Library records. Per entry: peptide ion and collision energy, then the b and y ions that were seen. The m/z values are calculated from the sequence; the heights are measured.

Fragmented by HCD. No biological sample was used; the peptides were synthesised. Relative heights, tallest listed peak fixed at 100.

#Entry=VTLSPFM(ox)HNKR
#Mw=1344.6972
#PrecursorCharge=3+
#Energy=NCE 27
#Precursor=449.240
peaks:
175.119=12 y1
201.123=33 b2
303.214=2 y2
351.179=3 y5²⁺
401.239=1 b4
417.257=1 y3
424.713=5 y6²⁺
465.231=2 b8²⁺
473.240=100 y7²⁺
516.756=78 y8²⁺
522.253=2 b9²⁺
554.316=8 y4
573.298=76 y9²⁺
623.822=61 y10²⁺
701.351=5 y5
848.420=3 y6
945.472=11 y7
1032.504=4 y8

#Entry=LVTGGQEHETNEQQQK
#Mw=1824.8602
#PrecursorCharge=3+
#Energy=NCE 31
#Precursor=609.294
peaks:
147.113=1 y1
213.160=17 b2
275.171=2 y2
314.207=1 b3
403.230=1 y3
531.289=2 y4
571.265=2 y9²⁺
635.787=1 y10²⁺
660.331=1 y5
699.816=1 y11²⁺
728.327=6 y12²⁺
756.837=15 y13²⁺
774.374=2 y6
807.361=100 y14²⁺
856.895=9 y15²⁺
875.422=3 y7
1004.464=3 y8
1141.523=3 y9
1270.566=1 y10

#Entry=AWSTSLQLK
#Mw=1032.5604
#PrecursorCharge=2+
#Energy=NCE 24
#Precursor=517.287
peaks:
147.113=2 y1
258.124=50 b2
260.197=2 y2
345.156=4 b3
388.255=2 y3
388.729=1 y7²⁺
446.203=1 b4
481.769=5 y8²⁺
501.340=3 y4
533.235=1 b5
588.372=7 y5
646.320=1 b6
689.419=13 y6
774.378=1 b7
776.451=100 y7
962.531=1 y8